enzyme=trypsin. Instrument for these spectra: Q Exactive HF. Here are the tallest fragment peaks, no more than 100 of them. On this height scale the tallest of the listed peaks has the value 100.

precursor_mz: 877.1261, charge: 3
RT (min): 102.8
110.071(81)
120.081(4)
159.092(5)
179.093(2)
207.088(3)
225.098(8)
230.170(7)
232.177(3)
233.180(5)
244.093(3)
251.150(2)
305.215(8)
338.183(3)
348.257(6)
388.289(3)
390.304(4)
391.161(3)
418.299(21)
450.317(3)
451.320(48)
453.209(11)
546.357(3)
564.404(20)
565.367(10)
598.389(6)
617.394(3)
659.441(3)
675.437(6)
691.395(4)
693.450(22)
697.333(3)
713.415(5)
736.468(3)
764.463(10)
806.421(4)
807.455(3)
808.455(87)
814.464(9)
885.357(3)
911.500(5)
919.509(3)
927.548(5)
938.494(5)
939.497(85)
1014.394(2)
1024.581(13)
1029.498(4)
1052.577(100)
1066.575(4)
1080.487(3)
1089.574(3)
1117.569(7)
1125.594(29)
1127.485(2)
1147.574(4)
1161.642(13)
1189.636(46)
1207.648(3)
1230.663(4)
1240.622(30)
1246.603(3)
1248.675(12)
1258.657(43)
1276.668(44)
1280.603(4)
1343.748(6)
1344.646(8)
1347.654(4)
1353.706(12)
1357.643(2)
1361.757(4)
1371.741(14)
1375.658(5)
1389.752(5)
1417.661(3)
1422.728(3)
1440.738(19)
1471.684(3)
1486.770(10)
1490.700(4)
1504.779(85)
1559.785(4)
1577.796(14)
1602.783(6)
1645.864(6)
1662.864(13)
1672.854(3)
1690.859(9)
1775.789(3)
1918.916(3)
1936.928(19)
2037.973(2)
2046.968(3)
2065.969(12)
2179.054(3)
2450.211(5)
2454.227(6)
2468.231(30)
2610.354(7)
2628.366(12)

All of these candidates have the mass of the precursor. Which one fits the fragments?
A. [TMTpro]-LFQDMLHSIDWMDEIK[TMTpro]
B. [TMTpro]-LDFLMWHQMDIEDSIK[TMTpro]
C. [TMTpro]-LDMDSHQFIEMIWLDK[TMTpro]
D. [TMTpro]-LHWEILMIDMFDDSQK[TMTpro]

Best fit: A

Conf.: 99%
Peak assignments: y1+ 451.320, y2+ 564.404, y3+ 693.450, y6+ 1125.594, y7+ 1240.622, y8+ 1353.706, y9+ 1440.738, y10+ 1577.796, b1+ 418.299, b2+ 565.367, b4+ 808.455, b5+ 939.497, b6+ 1052.577, b7+ 1189.636, b8+ 1276.668, b9+ 1389.752, b10+ 1504.779, b11+ 1690.859, b13+ 1936.928, b14+ 2065.969, b15+ 2179.054, y3-H2O+ 675.437, y9-H2O+ 1422.728, y10-H2O+ 1559.785, b8-H2O+ 1258.657, b9-H2O+ 1371.741, b10-H2O+ 1486.770, b11-H2O+ 1672.854, b13-H2O+ 1918.916, a1+ 390.304, a5+ 911.500, a6+ 1024.581, a7+ 1161.642, a8+ 1248.675, a9+ 1361.757, a11+ 1662.864, a14+ 2037.973, int HS-H2O 207.088, int HS 225.098, int QD 244.093, int LH 251.150, int LHS 338.183, int FQD 391.161, int HSID 453.209, immonium H 110.071, immonium F 120.081, immonium W 159.092, intact tag 305.215